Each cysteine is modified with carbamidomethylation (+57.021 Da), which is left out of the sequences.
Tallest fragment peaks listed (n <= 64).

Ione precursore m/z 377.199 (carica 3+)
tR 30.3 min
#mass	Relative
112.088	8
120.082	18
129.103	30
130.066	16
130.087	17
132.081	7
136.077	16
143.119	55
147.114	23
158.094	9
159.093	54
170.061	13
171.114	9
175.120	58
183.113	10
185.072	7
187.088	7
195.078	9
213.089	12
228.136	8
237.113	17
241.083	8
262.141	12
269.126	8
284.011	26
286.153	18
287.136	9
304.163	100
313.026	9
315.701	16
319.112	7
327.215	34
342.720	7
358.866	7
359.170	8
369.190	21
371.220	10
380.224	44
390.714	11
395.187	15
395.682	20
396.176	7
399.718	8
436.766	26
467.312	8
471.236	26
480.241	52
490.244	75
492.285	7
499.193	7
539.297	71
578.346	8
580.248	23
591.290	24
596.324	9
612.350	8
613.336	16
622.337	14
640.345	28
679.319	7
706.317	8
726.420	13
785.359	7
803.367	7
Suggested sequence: GLRPDTWER
Probability correct: 0.99
Mods: none
Calculated mass: 1128.5676 Da
From protein: Long-chain fatty acid transport protein 3 (SLC27A3, Q5K4L6)
Peak labels: {"y2": 304.163, "y3": 490.244, "b5": 539.297, "y1": 175.120, "a2": 143.119, "imm W": 159.093, "y7 2+": 480.241, "b3": 327.215, "b6": 640.345, "y7-H2O 2+": 471.236, "y4": 591.290, "RPD internal": 369.190, "y2-H2O": 286.153, "y3-NH3 2+": 237.113, "b6-H2O": 622.337, "PD internal": 213.089, "y1-NH3": 158.094, "b2": 171.114, "y2-NH3": 287.136, "imm R-NH3": 112.088, "a6": 612.350, "y5": 706.317, "y6-H2O": 785.359, "y6": 803.367}

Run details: Species of origin: Homo sapiens. Note that fragmentation was by HCD.